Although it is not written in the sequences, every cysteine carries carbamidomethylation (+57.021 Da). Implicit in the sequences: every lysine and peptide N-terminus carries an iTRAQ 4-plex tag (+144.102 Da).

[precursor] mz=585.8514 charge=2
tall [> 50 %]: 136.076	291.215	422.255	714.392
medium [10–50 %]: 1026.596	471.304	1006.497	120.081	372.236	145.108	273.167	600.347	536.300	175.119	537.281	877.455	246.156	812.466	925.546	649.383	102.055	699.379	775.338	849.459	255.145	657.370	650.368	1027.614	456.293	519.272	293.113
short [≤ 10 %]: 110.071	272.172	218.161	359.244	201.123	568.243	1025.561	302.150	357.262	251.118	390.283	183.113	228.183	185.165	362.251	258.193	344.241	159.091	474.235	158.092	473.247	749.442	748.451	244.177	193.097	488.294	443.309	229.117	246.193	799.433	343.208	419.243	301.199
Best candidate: TILNELAPR - 90%
Mass error: -0.6 ppm | Share of listed intensity explained: 19% | Bond coverage: 7 of 8 | Precursor neutral mass: 1169.688 Da
Matched peaks:
mz,ion
175.119,y1
272.172,y2
343.208,y3
456.293,y4
699.379,y6
812.466,y7
925.546,y8
246.156,b1
359.244,b2
158.092,y1-NH3
255.145,y2-NH3
218.161,a1
102.055,Imm-E
145.108,tag ion

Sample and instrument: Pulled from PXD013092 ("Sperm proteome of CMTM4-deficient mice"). The sample is from Mus musculus. Recorded for this sample: material: sperm; itraq mix: Cmtm4 knockout and wild type. Enzyme: trypsin. Recorded on Q Exactive.